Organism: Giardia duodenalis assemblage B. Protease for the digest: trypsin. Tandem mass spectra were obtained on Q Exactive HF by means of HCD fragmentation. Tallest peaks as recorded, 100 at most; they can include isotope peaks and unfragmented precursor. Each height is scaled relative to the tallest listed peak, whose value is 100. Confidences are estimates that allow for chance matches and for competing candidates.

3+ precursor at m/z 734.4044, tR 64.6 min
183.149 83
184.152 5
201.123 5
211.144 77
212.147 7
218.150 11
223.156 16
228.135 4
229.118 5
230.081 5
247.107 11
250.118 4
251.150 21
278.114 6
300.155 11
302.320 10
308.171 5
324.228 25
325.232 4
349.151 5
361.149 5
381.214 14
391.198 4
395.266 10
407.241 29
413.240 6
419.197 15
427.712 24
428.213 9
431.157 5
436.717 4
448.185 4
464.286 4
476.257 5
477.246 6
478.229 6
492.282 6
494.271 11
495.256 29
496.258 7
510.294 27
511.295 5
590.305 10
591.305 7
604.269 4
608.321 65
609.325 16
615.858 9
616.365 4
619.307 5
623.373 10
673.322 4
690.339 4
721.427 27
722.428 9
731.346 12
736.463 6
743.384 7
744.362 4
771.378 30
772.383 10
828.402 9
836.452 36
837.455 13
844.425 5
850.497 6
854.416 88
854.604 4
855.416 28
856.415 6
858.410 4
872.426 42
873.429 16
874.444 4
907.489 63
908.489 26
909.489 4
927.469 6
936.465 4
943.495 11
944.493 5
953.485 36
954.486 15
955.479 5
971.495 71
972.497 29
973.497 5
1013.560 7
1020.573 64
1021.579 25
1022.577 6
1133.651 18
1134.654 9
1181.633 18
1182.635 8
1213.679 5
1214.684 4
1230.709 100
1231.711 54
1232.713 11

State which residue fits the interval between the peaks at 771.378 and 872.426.
Observed difference: 101.048. Matching residue: threonine (T). Residue mass: 101.048.

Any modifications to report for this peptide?
No, none.

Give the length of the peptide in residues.
The peptide is 20 residues long.

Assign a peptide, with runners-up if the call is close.
HIGVSNYTVPLLADLLNYAK, 99%

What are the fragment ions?
183.149 is int(PL-CO), 184.152 is int(PL-CO) isotope, 201.123 is y2-NH3, 211.144 is int(PL), 212.147 is int(PL) isotope, 218.150 is y2, 223.156 is a2, 228.135 is int(LN), 229.118 is int(DL), 250.118 is int(NY-CO), 251.150 is b2, 278.114 is int(NY), 300.155 is int(LAD), 308.171 is b3, 324.228 is int(PLL), 325.232 is int(PLL) isotope, 349.151 is int(NYA), 381.214 is y3, 391.198 is int(LNY), 395.266 is int(PLLA), 407.241 is b4, 413.240 is int(LLAD), 427.712 is b8-H2O++, 428.213 is b8-H2O++ isotope, 436.717 is b8++, 476.257 is b5-H2O, 477.246 is b9-H2O++, 478.229 is y4-NH3, 494.271 is b5, 495.256 is y4, 496.258 is y4 isotope, 510.294 is int(PLLAD), 511.295 is int(PLLAD) isotope, 590.305 is b6-H2O, 591.305 is b6-H2O isotope, 608.321 is b6, 609.325 is b6 isotope, 615.858 is y11++, 616.365 is y11++ isotope, 623.373 is int(PLLADL), 721.427 is y6, 722.428 is y6 isotope, 743.384 is a7, 771.378 is b7, 772.383 is b7 isotope, 836.452 is y7, 837.455 is y7 isotope, 854.416 is b8-H2O, 855.416 is b8-H2O isotope, 856.415 is b8-H2O 2nd isotope, 872.426 is b8, 873.429 is b8 isotope, 907.489 is y8, 908.489 is y8 isotope, 909.489 is y8 2nd isotope, 943.495 is a9, 944.493 is a9 isotope, 953.485 is b9-H2O, 954.486 is b9-H2O isotope, 971.495 is b9, 972.497 is b9 isotope, 973.497 is b9 2nd isotope, 1020.573 is y9, 1021.579 is y9 isotope, 1022.577 is y9 2nd isotope, 1133.651 is y10, 1134.654 is y10 isotope, 1181.633 is b11, 1182.635 is b11 isotope, 1213.679 is y11-NH3, 1214.684 is y11-NH3 isotope, 1230.709 is y11, 1231.711 is y11 isotope, 1232.713 is y11 2nd isotope

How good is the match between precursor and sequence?
Calculation gives m/z 734.4037, hence an error of +1.0 ppm.